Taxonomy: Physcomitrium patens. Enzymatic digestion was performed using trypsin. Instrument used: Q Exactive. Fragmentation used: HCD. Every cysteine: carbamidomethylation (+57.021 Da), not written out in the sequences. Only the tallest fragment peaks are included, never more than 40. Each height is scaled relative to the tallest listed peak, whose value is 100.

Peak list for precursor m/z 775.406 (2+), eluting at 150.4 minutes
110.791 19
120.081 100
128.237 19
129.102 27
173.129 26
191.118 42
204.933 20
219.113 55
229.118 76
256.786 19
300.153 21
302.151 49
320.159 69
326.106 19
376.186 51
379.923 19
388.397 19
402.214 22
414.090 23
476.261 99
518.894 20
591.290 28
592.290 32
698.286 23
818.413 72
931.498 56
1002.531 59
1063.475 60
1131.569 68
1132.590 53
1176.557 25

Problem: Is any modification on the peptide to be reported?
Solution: No, none to report.

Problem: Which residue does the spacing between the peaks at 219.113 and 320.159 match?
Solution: Difference 101.046, in line with threonine (T) (residue mass 101.048).

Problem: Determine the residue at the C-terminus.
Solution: Arginine, R.

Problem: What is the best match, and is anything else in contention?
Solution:
1) FATVEAIQVDGPFR (prob. 0.99)

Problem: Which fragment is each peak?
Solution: 120.081 (immonium F) | 191.118 (a2) | 219.113 (b2) | 229.118 (internal-VE) | 300.153 (internal-VEA) | 302.151 (b3-H2O) | 320.159 (b3) | 402.214 (y3-NH3) | 476.261 (y4) | 591.290 (y5) | 818.413 (y7) | 931.498 (y8) | 1002.531 (y9) | 1131.569 (b11)

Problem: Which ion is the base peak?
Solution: You are looking at immonium F at m/z 120.081, which corresponds to the immonium ion of phenylalanine.

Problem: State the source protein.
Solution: Rhodanese domain-containing protein (LOC112282921, A0A7I4DPW0), residues 485 to 498.